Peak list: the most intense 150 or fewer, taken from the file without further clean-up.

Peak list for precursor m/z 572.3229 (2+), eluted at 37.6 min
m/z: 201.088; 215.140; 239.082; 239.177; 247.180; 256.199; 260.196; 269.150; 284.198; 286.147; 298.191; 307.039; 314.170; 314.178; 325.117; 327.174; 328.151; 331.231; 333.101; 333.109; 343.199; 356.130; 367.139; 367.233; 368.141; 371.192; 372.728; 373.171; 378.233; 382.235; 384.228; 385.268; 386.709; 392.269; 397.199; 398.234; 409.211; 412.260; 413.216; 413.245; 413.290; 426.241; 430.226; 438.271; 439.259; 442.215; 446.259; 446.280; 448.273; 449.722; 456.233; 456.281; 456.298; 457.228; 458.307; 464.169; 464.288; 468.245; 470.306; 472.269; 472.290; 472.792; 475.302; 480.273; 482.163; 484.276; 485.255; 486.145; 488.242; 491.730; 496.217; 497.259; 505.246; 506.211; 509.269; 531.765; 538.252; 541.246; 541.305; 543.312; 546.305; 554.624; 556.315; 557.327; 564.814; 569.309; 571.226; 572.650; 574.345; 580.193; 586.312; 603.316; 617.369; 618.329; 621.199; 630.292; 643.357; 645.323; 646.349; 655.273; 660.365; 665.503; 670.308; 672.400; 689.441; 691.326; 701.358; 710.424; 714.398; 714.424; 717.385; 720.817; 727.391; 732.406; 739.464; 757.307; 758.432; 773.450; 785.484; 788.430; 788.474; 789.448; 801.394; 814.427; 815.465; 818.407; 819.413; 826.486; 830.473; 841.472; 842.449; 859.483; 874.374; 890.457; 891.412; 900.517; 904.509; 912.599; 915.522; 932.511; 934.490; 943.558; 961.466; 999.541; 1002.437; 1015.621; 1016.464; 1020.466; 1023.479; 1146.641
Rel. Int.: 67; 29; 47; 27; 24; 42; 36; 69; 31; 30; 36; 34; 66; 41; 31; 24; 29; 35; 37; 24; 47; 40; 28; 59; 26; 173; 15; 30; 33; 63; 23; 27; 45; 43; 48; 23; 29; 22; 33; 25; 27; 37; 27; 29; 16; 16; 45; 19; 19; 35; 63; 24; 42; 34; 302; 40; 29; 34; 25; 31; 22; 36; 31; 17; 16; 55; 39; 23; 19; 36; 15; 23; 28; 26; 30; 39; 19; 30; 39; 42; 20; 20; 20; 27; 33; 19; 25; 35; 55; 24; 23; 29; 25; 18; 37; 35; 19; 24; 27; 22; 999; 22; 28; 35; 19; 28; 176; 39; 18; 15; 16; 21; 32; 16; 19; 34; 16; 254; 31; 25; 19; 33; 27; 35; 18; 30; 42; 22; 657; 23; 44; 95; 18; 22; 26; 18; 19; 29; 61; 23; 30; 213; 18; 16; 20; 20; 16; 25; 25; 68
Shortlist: {"AELGISDGLLR": 0.99}
Modified residues: none
Chemical formula: C49H86N14O17
Monoisotopic mass: 1142.6295 Da
Cleavages seen: 5 of 10
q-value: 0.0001
Protein: O-succinylhomoserine sulfhydrylase (metZ, Q57F53)
Residues: 364-374
Observed mass: 1142.631 Da
Order not shown by the fragments: A1-E2, S6-D7, G8-R11
Labelled peaks: 458.307 y4+, 660.365 y6+, 773.450 y7+, 830.473 y8+, 943.558 y9+, 201.088 b2+, 314.170 b3+, 371.192 b4+, 484.276 b5+, 556.315 y5-NH3+, 343.199 a4+, 456.281 a5+, 284.198 int(LGI), 373.171 int(GISD)

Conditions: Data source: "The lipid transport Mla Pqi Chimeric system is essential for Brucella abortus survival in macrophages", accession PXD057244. The sample derives from Brucella abortus. Protease: trypsin. The instrument in this experiment was timsTOF Pro.